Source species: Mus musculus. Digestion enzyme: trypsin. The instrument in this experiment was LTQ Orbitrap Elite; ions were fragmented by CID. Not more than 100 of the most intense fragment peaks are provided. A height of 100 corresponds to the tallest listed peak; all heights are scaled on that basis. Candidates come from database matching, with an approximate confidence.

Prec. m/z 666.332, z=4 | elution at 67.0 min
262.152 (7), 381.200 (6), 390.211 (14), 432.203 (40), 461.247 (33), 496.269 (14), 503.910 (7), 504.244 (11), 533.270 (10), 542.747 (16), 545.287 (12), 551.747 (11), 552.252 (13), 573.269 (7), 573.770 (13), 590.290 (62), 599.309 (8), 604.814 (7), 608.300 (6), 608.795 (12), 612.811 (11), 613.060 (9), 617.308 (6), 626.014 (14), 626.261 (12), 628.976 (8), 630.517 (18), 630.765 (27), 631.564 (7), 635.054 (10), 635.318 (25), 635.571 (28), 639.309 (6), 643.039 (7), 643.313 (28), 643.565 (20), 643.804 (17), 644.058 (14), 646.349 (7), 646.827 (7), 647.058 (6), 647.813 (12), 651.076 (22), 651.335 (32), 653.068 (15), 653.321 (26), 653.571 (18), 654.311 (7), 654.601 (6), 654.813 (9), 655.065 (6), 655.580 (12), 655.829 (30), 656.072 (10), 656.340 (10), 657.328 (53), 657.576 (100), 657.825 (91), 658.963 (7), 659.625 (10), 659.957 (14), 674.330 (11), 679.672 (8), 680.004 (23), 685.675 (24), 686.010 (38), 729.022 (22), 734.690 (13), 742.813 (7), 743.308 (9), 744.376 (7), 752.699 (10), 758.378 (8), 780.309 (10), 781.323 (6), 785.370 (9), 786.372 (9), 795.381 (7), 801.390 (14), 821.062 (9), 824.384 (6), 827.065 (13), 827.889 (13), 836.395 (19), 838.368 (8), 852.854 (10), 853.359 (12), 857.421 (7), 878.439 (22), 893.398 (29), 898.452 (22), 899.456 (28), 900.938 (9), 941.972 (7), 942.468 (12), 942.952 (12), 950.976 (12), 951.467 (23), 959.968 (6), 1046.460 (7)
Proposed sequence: ALVDHENVISC(cam)PHLGASTK(carb)EAQSR [40%]
Observed mass: 2661.299 Da
Fragment matches: y2 (262.152), y6++ (381.200), y3 (390.211), y4 (461.247), b9++ (496.269), y5-NH3 (573.269), y5 (590.290), y12-NH3++ (655.829), b20+++ (734.690), y6-NH3 (744.376), b21+++ (758.378), y15-NH3++ (827.889), y15++ (836.395), b16++ (857.421), b8 (878.439), b17++ (900.938), y17++ (942.468), b18-NH3++ (942.952), b18++ (951.467)